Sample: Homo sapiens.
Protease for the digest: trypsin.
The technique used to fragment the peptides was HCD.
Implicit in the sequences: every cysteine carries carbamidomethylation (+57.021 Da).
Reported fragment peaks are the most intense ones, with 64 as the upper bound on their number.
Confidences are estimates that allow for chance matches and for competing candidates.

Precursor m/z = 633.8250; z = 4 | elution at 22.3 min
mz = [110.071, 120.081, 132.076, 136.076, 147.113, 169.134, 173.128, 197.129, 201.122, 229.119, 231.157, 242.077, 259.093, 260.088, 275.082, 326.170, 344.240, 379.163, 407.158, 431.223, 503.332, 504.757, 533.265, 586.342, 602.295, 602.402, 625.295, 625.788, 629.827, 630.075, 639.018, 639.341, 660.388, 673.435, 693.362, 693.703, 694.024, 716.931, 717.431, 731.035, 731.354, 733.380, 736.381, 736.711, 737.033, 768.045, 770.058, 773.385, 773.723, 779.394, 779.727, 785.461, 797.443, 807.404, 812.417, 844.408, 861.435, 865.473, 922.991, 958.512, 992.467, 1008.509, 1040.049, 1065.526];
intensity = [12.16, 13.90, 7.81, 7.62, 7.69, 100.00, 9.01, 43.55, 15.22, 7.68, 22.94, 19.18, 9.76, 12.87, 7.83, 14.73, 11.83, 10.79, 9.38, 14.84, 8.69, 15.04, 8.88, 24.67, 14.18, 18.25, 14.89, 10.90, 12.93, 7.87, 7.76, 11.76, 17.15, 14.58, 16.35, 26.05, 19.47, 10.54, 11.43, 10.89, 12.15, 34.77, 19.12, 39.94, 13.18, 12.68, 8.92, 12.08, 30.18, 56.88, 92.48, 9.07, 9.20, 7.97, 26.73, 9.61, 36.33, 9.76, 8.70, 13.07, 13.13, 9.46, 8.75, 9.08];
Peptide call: PVEEYANCHLARAPNHAVVTRK
Estimated confidence: 99%
Next best: none
Mass error: -4.2 ppm; Matched intensity: 48%; From protein: Serotransferrin (TF, P02787); Precursor neutral mass: 2531.271 Da; Order not fixed by the main ion series: A6-N7, A11-H16, V19-R21
Fragment matches:
147.113	y1
503.332	y4
602.402	y5
673.435	y6
660.388	y12 2+
716.931	y13 2+
785.461	y14 2+
865.473	y15 2+
639.018	y17 3+
693.362	y18 3+
736.381	y19 3+
779.394	y20 3+
812.417	y21 3+
197.129	b2
326.170	b3
169.134	a2
110.071	imm H
136.076	imm Y
717.431	y13 2+ M+1
736.711	y19 3+ M+1
779.727	y20 3+ M+1